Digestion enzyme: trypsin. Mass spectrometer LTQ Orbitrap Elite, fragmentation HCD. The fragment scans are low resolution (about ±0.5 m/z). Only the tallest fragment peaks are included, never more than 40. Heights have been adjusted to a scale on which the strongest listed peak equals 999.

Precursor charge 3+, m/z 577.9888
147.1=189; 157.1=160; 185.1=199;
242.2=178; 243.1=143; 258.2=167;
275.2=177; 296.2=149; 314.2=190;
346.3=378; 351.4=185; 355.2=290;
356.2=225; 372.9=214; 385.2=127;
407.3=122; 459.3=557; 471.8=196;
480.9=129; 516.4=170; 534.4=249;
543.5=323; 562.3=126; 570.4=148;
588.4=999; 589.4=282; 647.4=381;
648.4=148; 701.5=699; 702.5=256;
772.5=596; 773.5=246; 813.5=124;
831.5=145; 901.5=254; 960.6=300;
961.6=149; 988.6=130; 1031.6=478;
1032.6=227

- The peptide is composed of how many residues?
  Its length is 15 residues.

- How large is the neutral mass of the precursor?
  Neutral mass: 1730.945 Da; formula: (m/z − 1.00728) × 3.

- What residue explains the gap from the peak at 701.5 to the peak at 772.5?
  The step is 71.0; alanine (A) has residue mass 71.0 and matches it.

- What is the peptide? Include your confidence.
  LKLYEPSEALELAQK
Confidence in the match: very strong, 99%

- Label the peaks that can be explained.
  m/z 147.1: y1
m/z 242.2: b2
m/z 258.2: y2-NH3
m/z 275.2: y2
m/z 346.3: y3
m/z 351.4: y6++
m/z 355.2: b3
m/z 372.9: b6++
m/z 407.3: b7-H2O++
m/z 459.3: y4
m/z 471.8: b8-H2O++
m/z 480.9: b8++
m/z 516.4: b9++
m/z 534.4: y10-H2O++ or y14-H2O+++
m/z 543.5: y10++
m/z 570.4: y5-H2O
m/z 588.4: y5
m/z 589.4: y5 M+1
m/z 647.4: b5
m/z 648.4: b5 M+1
m/z 701.5: y6
m/z 702.5: y6 M+1
m/z 772.5: y7
m/z 773.5: y7 M+1
m/z 813.5: b7-H2O
m/z 831.5: b7
m/z 901.5: y8
m/z 960.6: b8
m/z 961.6: b8 M+1
m/z 988.6: y9
m/z 1031.6: b9
m/z 1032.6: b9 M+1

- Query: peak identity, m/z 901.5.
  Peak m/z 901.5 -> y8: the last 8 residues (EALELAQK), charge 1+.